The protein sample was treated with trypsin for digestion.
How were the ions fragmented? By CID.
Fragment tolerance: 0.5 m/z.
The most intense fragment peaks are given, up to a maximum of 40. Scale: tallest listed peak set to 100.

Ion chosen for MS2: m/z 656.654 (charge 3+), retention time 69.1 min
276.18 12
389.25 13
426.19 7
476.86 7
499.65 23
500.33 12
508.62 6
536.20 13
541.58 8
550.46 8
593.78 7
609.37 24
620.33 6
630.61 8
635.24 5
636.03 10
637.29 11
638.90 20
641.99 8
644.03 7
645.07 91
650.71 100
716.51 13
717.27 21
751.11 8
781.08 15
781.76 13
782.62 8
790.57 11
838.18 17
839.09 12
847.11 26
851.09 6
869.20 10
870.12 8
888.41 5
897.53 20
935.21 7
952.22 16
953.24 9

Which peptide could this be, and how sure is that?
[+229.1629]-AFSC[+57.0215]SSFNSNTFLTR
Confidence: very high, 99%

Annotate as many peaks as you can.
{"650.71": "precursor-H2O+++", "847.11": "b13++", "609.37": "b9++", "499.65": "b7-H2O++", "717.27": "y12++ or b11++", "897.53": "b14++", "838.18": "y7 or b13-H2O++", "952.22": "y8", "536.20": "y4", "389.25": "y3", "276.18": "y2", "790.57": "b12++", "637.29": "y5 or y11++", "869.20": "b6", "953.24": "y8 13C", "550.46": "y9++", "751.11": "y6", "593.78": "y10++", "476.86": "y8++", "620.33": "y5-NH3", "508.62": "b7++", "888.41": "b14-H2O++"}

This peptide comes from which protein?
Ran GTPase-activating protein 1 (Rangap1, P46061), residues 503 to 517.